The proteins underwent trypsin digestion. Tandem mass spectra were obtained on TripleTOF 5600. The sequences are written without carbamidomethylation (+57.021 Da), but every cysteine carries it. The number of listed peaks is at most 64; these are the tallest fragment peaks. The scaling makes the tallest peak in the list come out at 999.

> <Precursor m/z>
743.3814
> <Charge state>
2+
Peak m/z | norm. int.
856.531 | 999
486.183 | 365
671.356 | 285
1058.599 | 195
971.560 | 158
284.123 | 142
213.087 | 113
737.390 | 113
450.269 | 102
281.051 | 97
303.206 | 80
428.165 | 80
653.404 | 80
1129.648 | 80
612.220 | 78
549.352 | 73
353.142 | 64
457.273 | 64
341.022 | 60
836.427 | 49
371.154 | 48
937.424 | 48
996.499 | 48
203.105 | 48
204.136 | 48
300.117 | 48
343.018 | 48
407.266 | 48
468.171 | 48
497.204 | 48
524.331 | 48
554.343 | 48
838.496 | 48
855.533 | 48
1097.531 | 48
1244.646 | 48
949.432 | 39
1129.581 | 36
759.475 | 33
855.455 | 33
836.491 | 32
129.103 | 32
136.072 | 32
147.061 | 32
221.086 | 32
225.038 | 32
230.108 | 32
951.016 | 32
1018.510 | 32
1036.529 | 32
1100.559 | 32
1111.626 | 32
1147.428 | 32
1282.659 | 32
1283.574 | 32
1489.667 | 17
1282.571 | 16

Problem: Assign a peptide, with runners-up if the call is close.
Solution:
1. GSPDASDPPLVFVGK: 99%

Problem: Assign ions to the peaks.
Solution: 129.103 [y1-H2O+], 204.136 [y2+], 213.087 [int PD], 284.123 [int PDA], 300.117 [int SPD], 303.206 [y3+], 371.154 [int SPDA], 407.266 [int PPLV], 450.269 [y4+], 486.183 [int PDASD], 497.204 [b6-H2O+], 612.220 [b7-H2O+], 653.404 [int PPLVFV], 671.356 [y13++], 759.475 [y7+], 856.531 [y8+], 937.424 [b10+], 971.560 [y9+], 1058.599 [y10+], 1111.626 [y11-H2O+], 1129.648 [y11+], 1244.646 [y12+]

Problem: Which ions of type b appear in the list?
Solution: b10.

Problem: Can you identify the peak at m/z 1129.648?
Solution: Ion y11+ is the peak at m/z 1129.648: the last 11 residues (ASDPPLVFVGK), charge 1+.

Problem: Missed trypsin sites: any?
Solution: No missed cleavages.